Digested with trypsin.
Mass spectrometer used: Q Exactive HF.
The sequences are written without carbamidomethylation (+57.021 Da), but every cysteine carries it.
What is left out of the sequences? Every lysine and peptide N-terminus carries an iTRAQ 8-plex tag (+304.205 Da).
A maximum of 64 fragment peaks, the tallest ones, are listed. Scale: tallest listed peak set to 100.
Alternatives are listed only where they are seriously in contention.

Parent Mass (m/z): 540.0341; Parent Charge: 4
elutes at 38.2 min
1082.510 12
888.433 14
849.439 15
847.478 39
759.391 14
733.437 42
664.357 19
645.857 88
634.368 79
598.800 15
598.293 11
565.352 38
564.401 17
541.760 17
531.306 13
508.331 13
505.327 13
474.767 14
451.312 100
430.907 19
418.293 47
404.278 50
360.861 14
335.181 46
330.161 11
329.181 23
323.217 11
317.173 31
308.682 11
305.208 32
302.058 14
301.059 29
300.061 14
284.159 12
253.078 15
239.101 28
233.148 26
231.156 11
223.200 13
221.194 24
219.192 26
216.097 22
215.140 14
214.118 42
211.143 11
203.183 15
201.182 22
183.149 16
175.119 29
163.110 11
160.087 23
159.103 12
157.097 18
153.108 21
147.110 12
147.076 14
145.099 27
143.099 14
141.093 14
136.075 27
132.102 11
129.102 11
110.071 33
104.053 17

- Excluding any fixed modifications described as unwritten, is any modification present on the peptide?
  The answer is no.

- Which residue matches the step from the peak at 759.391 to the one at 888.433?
  Difference 129.042, in line with glutamate (E) (residue mass 129.043).

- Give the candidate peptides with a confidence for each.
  {"IMDANIIGHEHYNVAR": 0.99}

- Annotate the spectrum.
  418.293 [b1] | 110.071 [Imm-H] | 175.119 [y1] | 136.075 [Imm-Y] | 664.357 [b3] | 541.760 [y9^2] | 104.053 [Imm-M] | 598.800 [y10^2 isotope] | 849.439 [b5] | 759.391 [y6] | 888.433 [y7] | 1082.510 [y9] | 598.293 [y10^2]

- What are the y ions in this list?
  y1, y6, y7, y9 and y10.

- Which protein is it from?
  ATP synthase subunit beta (D2CNK5), residues 404 to 419; number of other genes with the same peptide: 1.